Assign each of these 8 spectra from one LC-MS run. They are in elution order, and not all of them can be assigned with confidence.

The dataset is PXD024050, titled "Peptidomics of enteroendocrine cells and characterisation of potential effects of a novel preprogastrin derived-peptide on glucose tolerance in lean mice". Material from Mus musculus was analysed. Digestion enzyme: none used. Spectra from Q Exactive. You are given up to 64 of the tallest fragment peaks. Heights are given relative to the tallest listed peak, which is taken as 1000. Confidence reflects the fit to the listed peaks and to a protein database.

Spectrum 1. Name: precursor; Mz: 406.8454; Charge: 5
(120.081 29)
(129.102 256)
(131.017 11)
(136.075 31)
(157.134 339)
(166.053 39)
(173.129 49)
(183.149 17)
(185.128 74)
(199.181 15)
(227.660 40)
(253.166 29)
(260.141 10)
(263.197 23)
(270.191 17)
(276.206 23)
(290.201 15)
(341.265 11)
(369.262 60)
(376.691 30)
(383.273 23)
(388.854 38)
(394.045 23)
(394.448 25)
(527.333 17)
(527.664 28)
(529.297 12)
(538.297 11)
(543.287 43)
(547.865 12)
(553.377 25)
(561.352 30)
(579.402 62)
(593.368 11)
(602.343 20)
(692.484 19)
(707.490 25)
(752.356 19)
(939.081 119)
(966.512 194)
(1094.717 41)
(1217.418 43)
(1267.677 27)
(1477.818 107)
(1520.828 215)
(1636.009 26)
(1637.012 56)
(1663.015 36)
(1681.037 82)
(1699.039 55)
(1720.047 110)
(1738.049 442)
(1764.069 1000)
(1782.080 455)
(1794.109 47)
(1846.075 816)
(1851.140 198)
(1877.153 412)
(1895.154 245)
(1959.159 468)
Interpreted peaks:
  166.053 y1 +M(ox)
  752.356 y6
  1267.677 y10
  1477.818 y12 +PL
  1846.075 y15 +IRV
  1959.159 y16 +L
  185.128 b2 +AL
  227.660 b4 2+ +IR
  553.377 b5 +V
  1782.080 y15-CH4SO
  1895.154 y16-CH4SO
  157.134 a2
  394.045 precursor-CH4SO 5+
  369.262 internal IRV
  383.273 internal LIR
Best hit: ALIRVPLKKMKSIRETM(ox)
Conf.: moderate, 80%
Lower-ranked matches: ALIRVPLKKM(ox)KSIRETM, very weak, 10%
Positional isomers that this scan does not fully resolve.

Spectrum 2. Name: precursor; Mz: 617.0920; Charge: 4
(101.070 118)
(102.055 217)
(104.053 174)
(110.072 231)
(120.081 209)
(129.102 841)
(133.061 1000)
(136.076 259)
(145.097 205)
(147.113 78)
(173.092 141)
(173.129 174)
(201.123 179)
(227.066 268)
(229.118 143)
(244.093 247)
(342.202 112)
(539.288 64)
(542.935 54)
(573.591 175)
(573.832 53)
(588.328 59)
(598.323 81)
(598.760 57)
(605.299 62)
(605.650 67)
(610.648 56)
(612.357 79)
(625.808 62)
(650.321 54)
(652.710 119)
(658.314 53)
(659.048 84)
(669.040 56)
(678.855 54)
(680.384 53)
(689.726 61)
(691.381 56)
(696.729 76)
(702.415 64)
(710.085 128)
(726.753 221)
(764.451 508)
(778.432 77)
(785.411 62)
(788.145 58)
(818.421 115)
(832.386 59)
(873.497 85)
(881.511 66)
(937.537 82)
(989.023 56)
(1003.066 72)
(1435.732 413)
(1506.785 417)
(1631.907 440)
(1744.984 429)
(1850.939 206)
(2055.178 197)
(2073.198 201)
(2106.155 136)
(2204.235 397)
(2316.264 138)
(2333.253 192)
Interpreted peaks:
  133.061 y1 +N
  229.118 b2 +VE
  342.202 b3 +L
  1631.907 b14
  1744.984 b15 +L
  2073.198 b18 +KTV
  2204.235 b19 +M
  2333.253 b20 +E
  778.432 b20 3+
  244.093 y2-H2O
  2106.155 y18-H2O
  2055.178 b18-H2O
  2316.264 b20-NH3
  201.123 a2
  101.070 Imm-Q
  102.055 Imm-E
  104.053 Imm-M
  110.072 Imm-H
Best hit: VELLKHKPKATEEQLKTVMEN
Conf.: strong, 90%

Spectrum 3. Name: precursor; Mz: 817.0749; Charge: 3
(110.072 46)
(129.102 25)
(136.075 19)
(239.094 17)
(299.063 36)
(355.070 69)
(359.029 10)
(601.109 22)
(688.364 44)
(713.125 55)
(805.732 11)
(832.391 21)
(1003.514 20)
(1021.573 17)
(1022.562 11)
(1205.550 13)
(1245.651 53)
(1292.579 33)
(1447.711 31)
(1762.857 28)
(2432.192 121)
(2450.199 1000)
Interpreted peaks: no assignments
Best hit: no confident match

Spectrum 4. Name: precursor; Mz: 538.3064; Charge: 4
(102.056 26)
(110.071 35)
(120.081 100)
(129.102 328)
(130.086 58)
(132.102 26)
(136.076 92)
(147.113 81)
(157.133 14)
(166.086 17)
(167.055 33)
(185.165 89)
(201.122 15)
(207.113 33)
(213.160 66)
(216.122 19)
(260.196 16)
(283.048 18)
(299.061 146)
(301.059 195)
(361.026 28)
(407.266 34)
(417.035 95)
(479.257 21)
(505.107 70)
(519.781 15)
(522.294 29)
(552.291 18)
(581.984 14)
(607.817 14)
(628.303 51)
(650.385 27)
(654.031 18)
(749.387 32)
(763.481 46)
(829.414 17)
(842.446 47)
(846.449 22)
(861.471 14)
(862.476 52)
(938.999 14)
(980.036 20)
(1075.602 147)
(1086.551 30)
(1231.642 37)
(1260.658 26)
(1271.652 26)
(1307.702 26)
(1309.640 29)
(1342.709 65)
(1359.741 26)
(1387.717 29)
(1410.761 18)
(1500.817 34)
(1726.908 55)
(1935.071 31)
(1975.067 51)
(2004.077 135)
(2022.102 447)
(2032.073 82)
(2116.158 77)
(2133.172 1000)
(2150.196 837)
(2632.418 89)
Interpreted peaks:
  147.113 y1 +K
  260.196 y2 +L
  407.266 y3 +F
  522.294 y4 +D
  650.385 y5 +K
  1935.071 y16
  2022.102 y17 +S
  846.449 b7
  552.291 b9 2+ +KE
  1231.642 b10 +Q
  1500.817 b13 +GVL
  581.984 b15 3+ +KD
  2004.077 b17 +FL
  129.102 y1-H2O
  130.086 y1-NH3
  829.414 b7-NH3
  479.257 b8-NH3 2+
  1086.551 b9-NH3
  607.817 b10-NH3 2+
  1726.908 b15-NH3
  1075.602 precursor 2+
  2150.196 precursor
  102.056 Imm-E
  120.081 Imm-F
Best hit: KSIRETMKEQGVLKDFLK
Conf.: very strong, 99%

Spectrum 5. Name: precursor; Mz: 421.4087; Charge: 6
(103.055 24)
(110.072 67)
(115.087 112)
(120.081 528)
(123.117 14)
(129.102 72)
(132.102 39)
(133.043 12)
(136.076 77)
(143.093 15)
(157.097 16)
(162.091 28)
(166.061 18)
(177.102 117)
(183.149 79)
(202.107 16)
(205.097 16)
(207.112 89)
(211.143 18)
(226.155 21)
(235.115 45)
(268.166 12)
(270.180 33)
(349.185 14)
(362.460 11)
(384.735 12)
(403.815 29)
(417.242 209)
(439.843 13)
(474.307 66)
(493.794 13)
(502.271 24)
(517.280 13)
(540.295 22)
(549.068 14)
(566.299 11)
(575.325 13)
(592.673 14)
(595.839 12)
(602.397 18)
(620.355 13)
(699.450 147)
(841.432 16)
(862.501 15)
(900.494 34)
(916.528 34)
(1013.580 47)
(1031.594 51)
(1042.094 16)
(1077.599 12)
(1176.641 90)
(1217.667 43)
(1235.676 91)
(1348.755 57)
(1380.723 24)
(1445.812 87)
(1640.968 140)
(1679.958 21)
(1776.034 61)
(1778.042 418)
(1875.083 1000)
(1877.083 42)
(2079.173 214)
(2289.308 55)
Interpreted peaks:
  474.307 y4
  602.397 y5 +K
  699.450 y6 +P
  1640.968 y13
  1778.042 y14 +H
  1875.083 y15 +P
  2079.173 y17 +GF
  2289.308 y19 +PI
  502.271 b5
  575.325 b10-H2O 2+
  207.112 a2
  177.102 internal GF-CO
  183.149 internal PI-CO
  205.097 internal GF
  211.143 internal PI
  226.155 internal PK
  268.166 internal PIG
  110.072 Imm-H
  120.081 Imm-F
  136.076 Imm-Y
Best hit: FSPIGFPHKRPHFLYPKSRLV
Conf.: very strong, 99%

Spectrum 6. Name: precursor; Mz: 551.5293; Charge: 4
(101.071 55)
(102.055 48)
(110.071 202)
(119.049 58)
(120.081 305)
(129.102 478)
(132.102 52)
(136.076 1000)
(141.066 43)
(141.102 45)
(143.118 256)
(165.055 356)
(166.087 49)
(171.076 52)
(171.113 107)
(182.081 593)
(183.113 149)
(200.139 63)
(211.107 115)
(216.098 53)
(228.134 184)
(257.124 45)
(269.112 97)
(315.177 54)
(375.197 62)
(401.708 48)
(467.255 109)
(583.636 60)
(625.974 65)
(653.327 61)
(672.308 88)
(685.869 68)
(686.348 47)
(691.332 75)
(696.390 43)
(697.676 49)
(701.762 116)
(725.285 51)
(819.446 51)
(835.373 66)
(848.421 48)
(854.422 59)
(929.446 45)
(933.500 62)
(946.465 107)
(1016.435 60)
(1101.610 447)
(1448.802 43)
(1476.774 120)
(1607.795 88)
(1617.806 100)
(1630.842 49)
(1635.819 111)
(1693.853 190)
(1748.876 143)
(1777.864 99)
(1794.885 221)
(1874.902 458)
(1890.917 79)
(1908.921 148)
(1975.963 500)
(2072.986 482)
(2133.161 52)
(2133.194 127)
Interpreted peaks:
  182.081 y1 +Y
  269.112 y2 +S
  725.285 y6
  1016.435 y8 +YK
  1874.902 y15
  1975.963 y16 +T
  228.134 b2 +LN
  835.373 y7-H2O
  929.446 y15-NH3 2+
  2072.986 y17-NH3
  211.107 b2-NH3
  200.139 a2
  216.098 internal NT
  101.071 Imm-Q
  110.071 Imm-H
  120.081 Imm-F
  136.076 Imm-Y
Best hit: LNTGYQRQLLYKHFDGSY
Conf.: strong, 90%

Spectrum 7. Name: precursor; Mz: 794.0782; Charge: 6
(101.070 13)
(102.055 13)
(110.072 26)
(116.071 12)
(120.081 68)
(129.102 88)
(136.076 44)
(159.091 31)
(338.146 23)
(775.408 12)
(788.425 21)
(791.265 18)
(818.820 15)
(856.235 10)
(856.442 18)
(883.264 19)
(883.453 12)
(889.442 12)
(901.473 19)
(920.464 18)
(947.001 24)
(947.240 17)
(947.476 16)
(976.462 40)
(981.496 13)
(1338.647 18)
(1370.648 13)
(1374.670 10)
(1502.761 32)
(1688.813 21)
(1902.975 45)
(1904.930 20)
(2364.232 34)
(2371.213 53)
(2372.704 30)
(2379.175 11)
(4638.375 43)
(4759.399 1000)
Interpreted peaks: no assignments
Best hit: unidentified

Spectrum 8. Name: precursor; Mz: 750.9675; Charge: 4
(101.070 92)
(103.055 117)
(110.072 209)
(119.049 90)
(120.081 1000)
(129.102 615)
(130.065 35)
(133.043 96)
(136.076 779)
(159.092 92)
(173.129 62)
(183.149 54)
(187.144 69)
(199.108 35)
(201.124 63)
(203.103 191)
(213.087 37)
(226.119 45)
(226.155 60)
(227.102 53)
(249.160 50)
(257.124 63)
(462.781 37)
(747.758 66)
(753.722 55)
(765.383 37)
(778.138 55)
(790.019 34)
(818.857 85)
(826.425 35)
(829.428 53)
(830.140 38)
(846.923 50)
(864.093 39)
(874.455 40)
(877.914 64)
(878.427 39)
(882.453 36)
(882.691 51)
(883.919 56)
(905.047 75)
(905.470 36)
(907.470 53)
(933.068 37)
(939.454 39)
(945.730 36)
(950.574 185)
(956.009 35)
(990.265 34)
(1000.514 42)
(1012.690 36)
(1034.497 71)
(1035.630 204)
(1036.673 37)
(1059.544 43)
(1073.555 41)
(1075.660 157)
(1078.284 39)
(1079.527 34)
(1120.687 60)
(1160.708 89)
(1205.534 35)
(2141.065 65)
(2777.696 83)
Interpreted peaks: no assignments
Best hit: not identified